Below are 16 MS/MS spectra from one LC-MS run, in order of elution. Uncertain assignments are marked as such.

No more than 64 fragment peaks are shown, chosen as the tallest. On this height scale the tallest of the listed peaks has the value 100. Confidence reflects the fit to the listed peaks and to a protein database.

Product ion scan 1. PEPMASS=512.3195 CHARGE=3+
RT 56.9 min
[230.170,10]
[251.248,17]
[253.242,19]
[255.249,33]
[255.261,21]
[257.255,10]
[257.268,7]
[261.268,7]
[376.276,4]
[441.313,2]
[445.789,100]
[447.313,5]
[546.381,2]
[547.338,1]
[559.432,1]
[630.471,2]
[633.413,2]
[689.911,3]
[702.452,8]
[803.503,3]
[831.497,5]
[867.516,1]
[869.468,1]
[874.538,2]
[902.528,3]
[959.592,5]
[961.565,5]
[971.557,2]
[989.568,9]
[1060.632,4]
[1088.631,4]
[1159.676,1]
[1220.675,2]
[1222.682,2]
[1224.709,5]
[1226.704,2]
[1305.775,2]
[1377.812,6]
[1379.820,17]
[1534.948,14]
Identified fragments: precursor (1534.948), tag ion (230.170), b5 (989.568), b2 (702.452), b3 (831.497), y2 (447.313), a5 (961.565), y1 (376.276), b6 (1088.631), b4 (902.528), a3 (803.503), y4 (633.413), a4 (874.538), b5-H2O (971.557), y3 (546.381), a1 (559.432), b7 (1159.676)
Sequence: [TMT6plex]-K[TMT6plex]DEASVAK[TMT6plex] (0.90)

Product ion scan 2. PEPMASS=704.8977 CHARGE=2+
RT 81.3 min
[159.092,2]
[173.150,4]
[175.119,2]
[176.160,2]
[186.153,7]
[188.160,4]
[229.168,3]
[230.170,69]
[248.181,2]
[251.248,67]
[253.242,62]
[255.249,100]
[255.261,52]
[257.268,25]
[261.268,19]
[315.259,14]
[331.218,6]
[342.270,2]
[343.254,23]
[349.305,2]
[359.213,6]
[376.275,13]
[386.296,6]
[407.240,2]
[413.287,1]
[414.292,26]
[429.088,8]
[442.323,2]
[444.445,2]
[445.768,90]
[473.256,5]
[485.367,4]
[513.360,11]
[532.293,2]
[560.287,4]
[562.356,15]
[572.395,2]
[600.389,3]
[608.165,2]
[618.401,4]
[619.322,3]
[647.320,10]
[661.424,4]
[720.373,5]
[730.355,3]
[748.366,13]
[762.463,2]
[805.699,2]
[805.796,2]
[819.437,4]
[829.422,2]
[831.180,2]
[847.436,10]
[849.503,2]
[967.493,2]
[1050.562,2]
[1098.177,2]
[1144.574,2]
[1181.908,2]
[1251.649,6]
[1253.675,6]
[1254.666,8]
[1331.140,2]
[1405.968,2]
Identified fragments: tag ion (230.170), y2 (562.356), y1 (376.275), b5 (748.366), b4 (647.320), b6 (847.436), a1 (331.218), b1 (359.213), a5 (720.373), b2 (473.256), a6 (819.437), b3 (560.287), y3 (661.424), a4 (619.322), b5-H2O (730.355), b6-H2O (829.422), y5 (849.503), a3 (532.293), imm(W) (159.092)
Sequence: [TMT6plex]-ENSSTVWK[TMT6plex] (0.90)

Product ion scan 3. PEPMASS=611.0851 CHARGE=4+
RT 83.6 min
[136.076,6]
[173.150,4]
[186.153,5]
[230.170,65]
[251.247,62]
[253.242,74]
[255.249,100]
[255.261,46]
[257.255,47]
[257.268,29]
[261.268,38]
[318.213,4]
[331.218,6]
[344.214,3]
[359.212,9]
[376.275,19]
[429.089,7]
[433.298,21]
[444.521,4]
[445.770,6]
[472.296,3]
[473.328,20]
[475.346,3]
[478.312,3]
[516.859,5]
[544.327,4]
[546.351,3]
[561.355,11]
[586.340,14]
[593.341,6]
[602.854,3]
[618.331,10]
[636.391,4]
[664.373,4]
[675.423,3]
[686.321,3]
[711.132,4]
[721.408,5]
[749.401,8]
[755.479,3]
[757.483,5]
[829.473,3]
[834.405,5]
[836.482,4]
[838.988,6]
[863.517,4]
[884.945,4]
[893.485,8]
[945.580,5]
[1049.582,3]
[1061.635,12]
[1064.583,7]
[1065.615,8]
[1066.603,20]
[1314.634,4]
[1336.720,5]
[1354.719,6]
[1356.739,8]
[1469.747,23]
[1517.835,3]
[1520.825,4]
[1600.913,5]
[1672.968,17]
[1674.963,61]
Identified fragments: tag ion (230.170), b9 (1469.747), y2 (433.298), y1 (376.275), y3 (561.355), b4 (618.331), b1 (331.218), imm(Y) (136.076), b8 (1354.719), b8-H2O (1336.720), b6 (834.405), y3-NH3 (544.327)
Sequence: [TMT6plex]-TATDESYK[TMT6plex]DPSNLQGK[TMT6plex] (0.90)

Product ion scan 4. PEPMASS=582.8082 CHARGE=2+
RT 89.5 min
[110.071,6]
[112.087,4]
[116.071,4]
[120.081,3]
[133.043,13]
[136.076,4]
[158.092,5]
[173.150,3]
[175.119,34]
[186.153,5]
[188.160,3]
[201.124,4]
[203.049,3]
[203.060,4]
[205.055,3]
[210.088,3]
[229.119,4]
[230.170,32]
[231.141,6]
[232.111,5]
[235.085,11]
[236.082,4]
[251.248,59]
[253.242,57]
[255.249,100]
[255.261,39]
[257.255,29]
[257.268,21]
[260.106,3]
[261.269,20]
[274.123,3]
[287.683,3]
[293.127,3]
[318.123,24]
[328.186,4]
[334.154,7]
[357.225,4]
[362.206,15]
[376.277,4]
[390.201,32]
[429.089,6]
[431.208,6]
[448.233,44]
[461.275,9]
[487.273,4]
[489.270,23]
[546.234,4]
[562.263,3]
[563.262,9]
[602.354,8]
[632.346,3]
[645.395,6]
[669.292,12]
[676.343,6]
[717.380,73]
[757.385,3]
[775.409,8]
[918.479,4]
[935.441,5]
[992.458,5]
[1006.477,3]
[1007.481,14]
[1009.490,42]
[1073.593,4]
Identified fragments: b4 (717.380), y3 (448.233), y1 (175.119), tag ion (230.170), b1 (390.201), y2-NH3 (318.123), b2 (489.270), a1 (362.206), imm(C(cam)) (133.043), y4 (563.262), a2 (461.275), b3 (602.354), y6 (775.409), y5 (676.343), y3-NH3 (431.208), y1-NH3 (158.092), int VID (328.186), imm(R-NH3) (112.087), y4-NH3 (546.234)
Sequence: [TMT6plex]-C[Carbamidomethyl]VIDIC[Carbamidomethyl]R (0.98)

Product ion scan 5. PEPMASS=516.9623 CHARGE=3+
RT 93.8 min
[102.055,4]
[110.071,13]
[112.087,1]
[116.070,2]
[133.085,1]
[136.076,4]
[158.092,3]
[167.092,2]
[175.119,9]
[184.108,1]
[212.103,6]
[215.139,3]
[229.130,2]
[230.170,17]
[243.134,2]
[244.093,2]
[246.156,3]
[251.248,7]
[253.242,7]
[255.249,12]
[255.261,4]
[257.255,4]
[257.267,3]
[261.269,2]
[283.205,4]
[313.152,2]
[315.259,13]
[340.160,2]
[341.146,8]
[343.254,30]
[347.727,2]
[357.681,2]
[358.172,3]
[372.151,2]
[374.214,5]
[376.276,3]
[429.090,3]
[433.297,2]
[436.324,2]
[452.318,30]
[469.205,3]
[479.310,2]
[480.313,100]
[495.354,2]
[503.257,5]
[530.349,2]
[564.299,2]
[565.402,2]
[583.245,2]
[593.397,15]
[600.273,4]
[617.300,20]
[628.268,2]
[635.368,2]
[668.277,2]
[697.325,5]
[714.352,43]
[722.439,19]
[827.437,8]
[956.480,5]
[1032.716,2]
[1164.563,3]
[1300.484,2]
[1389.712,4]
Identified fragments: b2 (480.313), y6 (714.352), a2 (452.318), b1 (343.254), y5 (617.300), b4 (722.439), tag ion (230.170), b3 (593.397), imm(H) (110.071), a1 (315.259), y1 (175.119), int PNE (341.146), y7 (827.437), int PN (212.103), y6-NH3 (697.325), y8 (956.480), y3 (374.214), y4 (503.257), y5-NH3 (600.273), imm(E) (102.055), int PNEQ (469.205), y2 (246.156), y1-NH3 (158.092), int IE-CO (215.139), int NEQ (372.151), y2-NH3 (229.130), int IE (243.134), a3 (565.402), int NE (244.093), y6++ (357.681), imm(R-NH3) (112.087), int PN-CO (184.108)
Sequence: [TMT6plex]-IHIELPNEQAR (0.99)

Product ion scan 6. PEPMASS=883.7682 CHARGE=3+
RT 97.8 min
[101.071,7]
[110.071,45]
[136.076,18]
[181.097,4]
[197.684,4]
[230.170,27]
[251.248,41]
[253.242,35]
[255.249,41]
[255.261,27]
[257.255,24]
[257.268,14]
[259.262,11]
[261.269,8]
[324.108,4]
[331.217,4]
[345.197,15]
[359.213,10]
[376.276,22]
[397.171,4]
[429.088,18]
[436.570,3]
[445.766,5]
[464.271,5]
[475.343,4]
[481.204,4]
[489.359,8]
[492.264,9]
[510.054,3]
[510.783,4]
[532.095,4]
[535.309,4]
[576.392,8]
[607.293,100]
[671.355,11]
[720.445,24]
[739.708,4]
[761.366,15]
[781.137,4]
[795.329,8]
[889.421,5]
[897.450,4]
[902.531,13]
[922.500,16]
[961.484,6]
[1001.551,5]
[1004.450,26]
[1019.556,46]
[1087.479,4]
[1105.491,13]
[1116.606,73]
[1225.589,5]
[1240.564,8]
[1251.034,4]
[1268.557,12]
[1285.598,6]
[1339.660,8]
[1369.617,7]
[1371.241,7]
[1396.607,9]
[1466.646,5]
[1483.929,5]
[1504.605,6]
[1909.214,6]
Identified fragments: b3 (607.293), y9 (1116.606), y8 (1019.556), imm(H) (110.071), tag ion (230.170), b7 (1004.450), y5 (720.445), y1 (376.276), imm(Y) (136.076), y7 (922.500), b5 (761.366), b1 (345.197), b8 (1105.491), b9 (1268.557), b2 (492.264), b10 (1396.607), y2 (489.359), a9 (1240.564), y3 (576.392), imm(Q) (101.071), a2 (464.271), y8-H2O (1001.551), b6 (889.421), b8-H2O (1087.479), int PPSD (397.171)
Sequence: [TMT6plex]-DFDPGQDTYQHPPSDGSSLK[TMT6plex] (0.99)

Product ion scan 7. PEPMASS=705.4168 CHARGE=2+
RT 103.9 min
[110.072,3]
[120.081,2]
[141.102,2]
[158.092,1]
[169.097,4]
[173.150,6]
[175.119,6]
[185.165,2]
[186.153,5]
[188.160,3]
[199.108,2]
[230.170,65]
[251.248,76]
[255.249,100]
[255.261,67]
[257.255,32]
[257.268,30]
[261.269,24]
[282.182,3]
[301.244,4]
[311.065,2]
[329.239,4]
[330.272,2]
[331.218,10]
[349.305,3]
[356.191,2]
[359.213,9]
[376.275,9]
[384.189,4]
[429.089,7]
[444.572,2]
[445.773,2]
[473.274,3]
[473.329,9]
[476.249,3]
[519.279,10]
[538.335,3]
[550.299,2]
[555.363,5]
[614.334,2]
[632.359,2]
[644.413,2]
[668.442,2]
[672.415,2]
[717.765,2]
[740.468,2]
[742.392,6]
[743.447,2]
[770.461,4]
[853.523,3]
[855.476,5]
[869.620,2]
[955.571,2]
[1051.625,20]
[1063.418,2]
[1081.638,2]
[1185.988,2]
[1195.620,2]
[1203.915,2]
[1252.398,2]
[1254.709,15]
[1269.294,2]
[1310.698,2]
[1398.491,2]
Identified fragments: tag ion (230.170), y10 (1051.625), a1 (331.218), b1 (359.213), y1 (175.119), b5 (742.392), b6 (855.476), y5 (555.363), y5-NH3 (538.335), y8 (853.523), y6 (668.442), b4 (614.334), y1-NH3 (158.092)
Sequence: [TMT6plex]-EPTGQLPALVR (0.90)

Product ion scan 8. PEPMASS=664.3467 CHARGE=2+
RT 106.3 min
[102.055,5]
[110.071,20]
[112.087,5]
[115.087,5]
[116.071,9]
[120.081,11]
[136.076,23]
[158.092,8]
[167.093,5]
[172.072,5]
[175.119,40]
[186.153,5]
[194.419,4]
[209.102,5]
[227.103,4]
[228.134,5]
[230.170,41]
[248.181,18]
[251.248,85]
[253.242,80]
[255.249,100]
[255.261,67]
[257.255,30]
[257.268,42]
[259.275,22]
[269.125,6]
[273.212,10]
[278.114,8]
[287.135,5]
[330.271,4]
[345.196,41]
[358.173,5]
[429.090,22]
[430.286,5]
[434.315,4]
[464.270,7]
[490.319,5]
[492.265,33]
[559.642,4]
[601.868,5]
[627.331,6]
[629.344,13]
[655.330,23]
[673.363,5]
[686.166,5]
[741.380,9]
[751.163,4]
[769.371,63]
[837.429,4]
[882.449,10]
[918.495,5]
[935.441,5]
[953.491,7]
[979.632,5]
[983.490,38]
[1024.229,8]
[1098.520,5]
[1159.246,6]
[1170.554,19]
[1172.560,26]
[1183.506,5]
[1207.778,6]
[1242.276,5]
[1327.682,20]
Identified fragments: b4 (769.371), tag ion (230.170), b1 (345.196), y1 (175.119), y8 (983.490), b2 (492.265), b3 (655.330), imm(Y) (136.076), precursor (1327.682), imm(F) (120.081), b5 (882.449), a4 (741.380), y1-NH3 (158.092), a2 (464.270), b6 (953.491), a3 (627.331), y3-NH3 (358.173), imm(R-NH3) (112.087), imm(E) (102.055), y6 (673.363), y2-NH3 (287.135)
Sequence: [TMT6plex]-DFYNLAAER (0.99)

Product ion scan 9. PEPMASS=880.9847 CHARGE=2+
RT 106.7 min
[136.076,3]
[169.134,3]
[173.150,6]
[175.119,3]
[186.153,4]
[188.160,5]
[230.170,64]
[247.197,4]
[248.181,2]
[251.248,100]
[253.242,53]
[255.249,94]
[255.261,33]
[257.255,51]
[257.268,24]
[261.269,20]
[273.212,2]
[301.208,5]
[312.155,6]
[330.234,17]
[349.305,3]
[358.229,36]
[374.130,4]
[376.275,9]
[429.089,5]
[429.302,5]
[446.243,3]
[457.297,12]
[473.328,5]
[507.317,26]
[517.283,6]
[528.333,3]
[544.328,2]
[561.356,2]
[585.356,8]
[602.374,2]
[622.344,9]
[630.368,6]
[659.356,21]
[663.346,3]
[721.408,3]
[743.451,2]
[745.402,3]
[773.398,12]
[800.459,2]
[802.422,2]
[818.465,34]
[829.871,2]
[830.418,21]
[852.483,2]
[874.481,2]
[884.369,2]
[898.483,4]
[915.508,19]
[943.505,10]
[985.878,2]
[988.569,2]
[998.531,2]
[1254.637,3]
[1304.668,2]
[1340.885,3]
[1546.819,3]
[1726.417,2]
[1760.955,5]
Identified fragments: tag ion (230.170), b1 (358.229), y5 (818.465), y2 (507.317), b4 (659.356), b6 (830.418), a7 (915.508), a1 (330.234), b5 (773.398), b2 (457.297), b7 (943.505), y1 (376.275), y3 (622.344), int PVD (312.155), precursor (1760.955), a2 (429.302), int SDNG (374.130), y4 (721.408), a5 (745.402), a6 (802.422), y5-H2O (800.459), y7 (988.569), b3 (544.328), y10 (1304.668)
Sequence: [TMT6plex]-QVSDNGLPVDMK[TMT6plex] (0.99)

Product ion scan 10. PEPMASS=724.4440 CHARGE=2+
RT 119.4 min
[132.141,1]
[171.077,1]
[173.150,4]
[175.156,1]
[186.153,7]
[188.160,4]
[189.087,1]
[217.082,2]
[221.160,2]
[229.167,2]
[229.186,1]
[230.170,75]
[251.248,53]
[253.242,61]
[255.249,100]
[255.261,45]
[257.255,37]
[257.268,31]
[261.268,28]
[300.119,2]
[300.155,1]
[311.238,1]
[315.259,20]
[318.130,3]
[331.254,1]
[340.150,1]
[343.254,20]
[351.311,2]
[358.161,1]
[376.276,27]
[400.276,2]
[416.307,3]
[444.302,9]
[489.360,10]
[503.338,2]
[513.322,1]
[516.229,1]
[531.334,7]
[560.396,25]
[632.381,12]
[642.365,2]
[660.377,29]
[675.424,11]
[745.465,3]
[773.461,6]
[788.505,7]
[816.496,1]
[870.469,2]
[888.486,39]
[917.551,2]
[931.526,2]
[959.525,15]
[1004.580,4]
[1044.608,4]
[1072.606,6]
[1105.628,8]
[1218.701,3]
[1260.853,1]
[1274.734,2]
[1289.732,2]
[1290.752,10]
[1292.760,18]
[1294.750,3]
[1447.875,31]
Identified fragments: tag ion (230.170), b6 (888.486), precursor (1447.875), b4 (660.377), y1 (376.276), y3 (560.396), b1 (343.254), a1 (315.259), b7 (959.525), a4 (632.381), y4 (675.424), y2 (489.360), b2 (444.302), y8 (1105.628), b3 (531.334), y5 (788.505), b5 (773.461), b8 (1072.606), y7 (1004.580), a8 (1044.608), a5 (745.465), a2 (416.307), int TSE (318.130), a7 (931.526), b4-H2O (642.365), a3 (503.338), int TSE-H2O (300.119), y6 (917.551), b6-H2O (870.469), int IDA (300.155), int EID-H2O (340.150), b3-H2O (513.322), int EID (358.161)
Sequence: [TMT6plex]-LTSEIDAIK[TMT6plex] (0.99)

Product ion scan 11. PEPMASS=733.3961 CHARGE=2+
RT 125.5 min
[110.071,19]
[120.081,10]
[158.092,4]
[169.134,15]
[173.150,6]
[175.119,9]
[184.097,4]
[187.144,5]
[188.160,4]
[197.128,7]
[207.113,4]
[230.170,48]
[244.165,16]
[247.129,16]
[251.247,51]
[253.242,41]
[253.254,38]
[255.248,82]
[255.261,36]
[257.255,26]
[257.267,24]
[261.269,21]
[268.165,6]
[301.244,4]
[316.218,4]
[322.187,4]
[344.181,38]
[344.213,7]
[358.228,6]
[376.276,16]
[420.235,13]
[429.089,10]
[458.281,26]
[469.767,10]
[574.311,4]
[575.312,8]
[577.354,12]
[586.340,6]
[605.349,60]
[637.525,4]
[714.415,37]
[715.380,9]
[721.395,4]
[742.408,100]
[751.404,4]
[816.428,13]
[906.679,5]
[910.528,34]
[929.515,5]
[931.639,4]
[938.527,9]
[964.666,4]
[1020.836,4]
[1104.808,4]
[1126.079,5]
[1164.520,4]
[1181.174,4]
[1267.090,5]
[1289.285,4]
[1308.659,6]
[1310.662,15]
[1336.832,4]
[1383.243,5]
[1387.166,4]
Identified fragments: tag ion (230.170), b5 (816.428), imm(F) (120.081), y1 (175.119), b4 (715.380), b1 (344.213), b3 (586.340), b6 (929.515), a1 (316.218), y6 (751.404), y1-NH3 (158.092), y2 (322.187)
Sequence: [TMT6plex]-NLEETIQSFR (0.90)

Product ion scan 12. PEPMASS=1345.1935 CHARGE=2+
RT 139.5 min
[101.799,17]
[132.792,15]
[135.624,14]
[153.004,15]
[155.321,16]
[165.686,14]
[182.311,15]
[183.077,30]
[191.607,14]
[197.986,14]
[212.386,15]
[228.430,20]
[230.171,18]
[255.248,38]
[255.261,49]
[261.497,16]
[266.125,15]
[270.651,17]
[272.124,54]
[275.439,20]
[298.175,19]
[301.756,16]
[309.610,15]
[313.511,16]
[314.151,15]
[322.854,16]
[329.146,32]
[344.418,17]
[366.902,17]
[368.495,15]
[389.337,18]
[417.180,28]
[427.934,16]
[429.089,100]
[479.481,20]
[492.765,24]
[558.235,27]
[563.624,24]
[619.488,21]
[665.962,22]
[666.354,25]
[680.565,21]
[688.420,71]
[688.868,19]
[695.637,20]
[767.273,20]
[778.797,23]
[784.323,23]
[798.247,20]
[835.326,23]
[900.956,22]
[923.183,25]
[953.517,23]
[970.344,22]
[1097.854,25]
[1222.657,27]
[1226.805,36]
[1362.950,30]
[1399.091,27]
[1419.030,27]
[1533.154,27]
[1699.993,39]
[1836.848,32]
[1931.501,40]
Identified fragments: y4 (688.420), b3 (272.124), b4 (329.146), b2-H2O (183.077), b8-NH3 (784.323), tag ion (230.171)
Sequence: [Acetyl]-SAAGNNPFQHIVEPLSPEAPSQK[TMT6plex] (0.60) / none of these (0.40)

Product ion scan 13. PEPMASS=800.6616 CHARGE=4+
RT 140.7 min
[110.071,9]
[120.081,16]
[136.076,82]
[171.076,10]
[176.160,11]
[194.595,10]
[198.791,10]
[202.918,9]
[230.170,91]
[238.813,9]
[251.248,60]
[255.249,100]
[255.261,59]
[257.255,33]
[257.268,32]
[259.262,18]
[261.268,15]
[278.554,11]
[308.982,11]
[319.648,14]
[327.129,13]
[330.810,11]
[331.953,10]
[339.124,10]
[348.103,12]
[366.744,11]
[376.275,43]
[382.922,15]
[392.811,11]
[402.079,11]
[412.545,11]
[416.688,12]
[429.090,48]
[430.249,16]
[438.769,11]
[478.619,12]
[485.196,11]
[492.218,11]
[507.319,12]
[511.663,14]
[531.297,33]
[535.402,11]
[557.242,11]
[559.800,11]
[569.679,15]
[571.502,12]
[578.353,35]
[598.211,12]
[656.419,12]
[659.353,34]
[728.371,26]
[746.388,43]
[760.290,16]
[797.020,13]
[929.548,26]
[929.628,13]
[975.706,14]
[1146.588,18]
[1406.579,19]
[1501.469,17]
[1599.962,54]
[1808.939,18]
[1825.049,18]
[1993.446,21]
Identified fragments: tag ion (230.170), imm(Y) (136.076), y1 (376.275), b5 (746.388), y3 (578.353), b4 (659.353), b3 (531.297), b5-H2O (728.371), b2 (430.249), imm(F) (120.081), int PDN (327.129), y2 (507.319)
Sequence: [TMT6plex]-EATQSYNSYEFFK[TMT6plex]PDNLEAMK[TMT6plex] (0.90)

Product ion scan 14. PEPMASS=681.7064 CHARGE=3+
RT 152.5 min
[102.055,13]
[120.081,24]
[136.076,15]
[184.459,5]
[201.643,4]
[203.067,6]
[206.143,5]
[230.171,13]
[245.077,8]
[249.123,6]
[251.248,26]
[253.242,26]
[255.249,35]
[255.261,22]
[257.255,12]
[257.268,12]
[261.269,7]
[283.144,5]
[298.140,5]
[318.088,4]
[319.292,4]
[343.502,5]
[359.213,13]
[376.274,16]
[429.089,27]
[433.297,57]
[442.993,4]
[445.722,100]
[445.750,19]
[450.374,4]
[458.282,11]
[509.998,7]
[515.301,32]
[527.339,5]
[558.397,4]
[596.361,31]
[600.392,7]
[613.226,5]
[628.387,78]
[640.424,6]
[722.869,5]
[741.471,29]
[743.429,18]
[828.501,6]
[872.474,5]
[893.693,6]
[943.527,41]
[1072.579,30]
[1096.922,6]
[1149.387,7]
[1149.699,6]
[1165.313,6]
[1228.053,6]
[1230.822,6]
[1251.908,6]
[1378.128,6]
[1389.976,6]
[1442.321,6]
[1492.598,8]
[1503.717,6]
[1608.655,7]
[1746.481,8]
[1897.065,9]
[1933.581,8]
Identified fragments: b4 (628.387), y2 (433.297), b7 (943.527), b3 (515.301), y3 (596.361), b8 (1072.579), b5 (741.471), imm(F) (120.081), y4 (743.429), y1 (376.274), imm(Y) (136.076), imm(E) (102.055), b1 (359.213), tag ion (230.171), b2 (458.282), int DE (245.077), a4 (600.392), int SD (203.067), b6 (828.501), y5 (872.474)
Sequence: [TMT6plex]-EVGLLSDEVEFYGK[TMT6plex] (0.99)

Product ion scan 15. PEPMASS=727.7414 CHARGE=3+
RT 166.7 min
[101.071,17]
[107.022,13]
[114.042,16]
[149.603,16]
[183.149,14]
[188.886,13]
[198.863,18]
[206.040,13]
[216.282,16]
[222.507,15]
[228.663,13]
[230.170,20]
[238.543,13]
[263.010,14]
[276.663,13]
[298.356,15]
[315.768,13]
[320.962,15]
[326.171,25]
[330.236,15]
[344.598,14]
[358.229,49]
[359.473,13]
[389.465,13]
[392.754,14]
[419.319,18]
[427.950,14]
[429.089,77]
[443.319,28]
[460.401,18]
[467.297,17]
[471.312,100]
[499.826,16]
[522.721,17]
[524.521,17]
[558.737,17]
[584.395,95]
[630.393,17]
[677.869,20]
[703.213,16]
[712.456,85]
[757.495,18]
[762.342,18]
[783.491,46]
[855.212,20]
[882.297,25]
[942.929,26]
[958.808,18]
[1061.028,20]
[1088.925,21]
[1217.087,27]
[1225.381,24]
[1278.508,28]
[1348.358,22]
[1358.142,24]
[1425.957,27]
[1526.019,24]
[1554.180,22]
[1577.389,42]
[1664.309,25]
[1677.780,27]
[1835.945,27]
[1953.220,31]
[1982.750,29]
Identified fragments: b2 (471.312), b3 (584.395), b4 (712.456), b1 (358.229), b5 (783.491), a2 (443.319), int PLD (326.171), tag ion (230.170), y5 (630.393), imm(Q) (101.071), a1 (330.236)
Sequence: [TMT6plex]-QLLQAPLDDAQEILQTR (0.90)

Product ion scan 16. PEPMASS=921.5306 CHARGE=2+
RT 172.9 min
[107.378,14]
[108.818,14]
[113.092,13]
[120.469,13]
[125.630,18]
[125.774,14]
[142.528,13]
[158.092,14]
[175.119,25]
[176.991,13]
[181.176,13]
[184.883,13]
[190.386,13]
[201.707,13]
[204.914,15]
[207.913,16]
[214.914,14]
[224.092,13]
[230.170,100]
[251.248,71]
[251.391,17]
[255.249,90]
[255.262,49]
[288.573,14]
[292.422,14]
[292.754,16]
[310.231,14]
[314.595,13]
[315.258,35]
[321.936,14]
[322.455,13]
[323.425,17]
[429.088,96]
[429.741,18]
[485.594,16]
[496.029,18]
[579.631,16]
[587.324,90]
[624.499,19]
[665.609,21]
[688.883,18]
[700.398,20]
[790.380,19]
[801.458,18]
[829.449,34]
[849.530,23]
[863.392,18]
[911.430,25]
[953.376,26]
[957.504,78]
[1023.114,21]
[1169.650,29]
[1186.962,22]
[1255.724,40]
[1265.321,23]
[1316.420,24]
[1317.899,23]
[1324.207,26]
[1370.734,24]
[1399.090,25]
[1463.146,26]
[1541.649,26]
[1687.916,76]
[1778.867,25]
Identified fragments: tag ion (230.170), b3 (587.324), b6 (957.504), y12 (1255.724), a1 (315.258), b5 (829.449), b8 (1169.650), y1 (175.119), y13 (1370.734), b4 (700.398), y1-NH3 (158.092)
Sequence: [TMT6plex]-LEDLEQVILVGGATR (0.90)

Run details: The sample was taken from Cyprinodon variegatus. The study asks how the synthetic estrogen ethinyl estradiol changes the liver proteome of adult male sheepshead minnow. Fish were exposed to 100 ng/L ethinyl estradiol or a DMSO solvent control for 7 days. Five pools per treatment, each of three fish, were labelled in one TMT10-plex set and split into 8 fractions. Sample details: run type: fraction series; material: liver; sex: male; TMT mix: 5 ethinyl estradiol 100 ng/L pools and 5 solvent control (DMSO) pools; time: 7 days exposure. Digestion: trypsin. Instrument = LTQ Orbitrap Elite.